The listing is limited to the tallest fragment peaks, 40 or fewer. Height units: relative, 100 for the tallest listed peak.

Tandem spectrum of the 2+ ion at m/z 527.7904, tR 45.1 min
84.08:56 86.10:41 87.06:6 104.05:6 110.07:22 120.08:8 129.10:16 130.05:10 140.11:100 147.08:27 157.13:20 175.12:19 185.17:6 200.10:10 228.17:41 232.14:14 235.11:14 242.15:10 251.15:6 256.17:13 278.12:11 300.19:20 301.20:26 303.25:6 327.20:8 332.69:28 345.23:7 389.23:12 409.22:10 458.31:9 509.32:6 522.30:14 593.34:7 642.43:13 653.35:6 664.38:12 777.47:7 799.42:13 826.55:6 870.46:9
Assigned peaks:
147.08 → y(1)
278.12 → y(2)
799.42 → y(7)
870.46 → y(8)
256.17 → b(2)
327.20 → b(3)
664.38 → b(6)
332.69 → b(6)^2
777.47 → b(7)
389.23 → b(7)^2
130.05 → y(1)-NH3
509.32 → b(5)-H2O
157.13 → a(1)
228.17 → a(2)
251.15 → int HL
409.22 → int ATVH
86.10 → imm L/I
104.05 → imm M
110.07 → imm H
Potential peptides:
- K[+56.0262]AATVHLMQ | highly likely
Mods: propionylation on K1
Formula: C46H79N13O13S
Mass error: +2.0 ppm
Matched intensity: 45%
Cleavages seen: 6 of 8
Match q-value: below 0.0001
Protein's organism: Homo sapiens
Observed mass: 1053.566 Da
Residues whose order the peaks leave open: T4-H6

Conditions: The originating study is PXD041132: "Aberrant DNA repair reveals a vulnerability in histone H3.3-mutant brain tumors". Sample organism: Homo sapiens. Experimental condition: strain: U2OS; material: cells (histone gel bands from total extract). The protease used was trypsin. Acquisition: HCD on Q Exactive HF.